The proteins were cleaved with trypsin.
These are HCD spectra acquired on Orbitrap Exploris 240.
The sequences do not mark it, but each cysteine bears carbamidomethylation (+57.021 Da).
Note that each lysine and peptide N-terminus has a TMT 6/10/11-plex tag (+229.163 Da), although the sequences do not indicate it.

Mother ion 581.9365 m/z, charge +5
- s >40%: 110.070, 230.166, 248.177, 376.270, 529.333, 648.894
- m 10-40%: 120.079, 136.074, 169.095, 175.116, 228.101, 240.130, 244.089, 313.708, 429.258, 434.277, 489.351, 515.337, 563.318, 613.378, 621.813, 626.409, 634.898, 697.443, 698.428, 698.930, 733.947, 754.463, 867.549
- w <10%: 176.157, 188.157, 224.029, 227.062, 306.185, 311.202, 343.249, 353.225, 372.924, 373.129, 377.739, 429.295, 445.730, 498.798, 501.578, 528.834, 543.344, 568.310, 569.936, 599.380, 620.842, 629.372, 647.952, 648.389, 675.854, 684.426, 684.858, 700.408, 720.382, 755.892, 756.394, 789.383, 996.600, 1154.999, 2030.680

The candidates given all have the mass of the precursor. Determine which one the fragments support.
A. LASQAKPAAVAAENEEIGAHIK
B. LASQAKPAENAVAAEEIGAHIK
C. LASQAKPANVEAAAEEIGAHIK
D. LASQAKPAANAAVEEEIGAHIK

A - LASQAKPAAVAAENEEIGAHIK.

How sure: 0.90
Ion assignments:
ion	m/z
y1	376.27
y2	489.35
y3	626.41
y3 2+	313.71
y4	697.44
y5	754.46
y5 2+	377.74
y6	867.55
y6 2+	434.28
y7 2+	498.80
y8 2+	563.32
y10 2+	684.86
y11 2+	720.38
y12 2+	755.89
b1	343.25
b4	629.37
b5	700.41
b6 2+	529.33
b8 2+	613.38
b9 2+	648.89
b10 2+	698.43
b11 2+	733.95
y10-H2O 2+	675.85
int. PA	169.10
int. PAA	240.13
int. EN	244.09
int. ENE	373.13
int. AK	429.30
imm. H	110.07
whole tag	230.17
b10 2+ iso1	698.93
y12 2+ iso1	756.39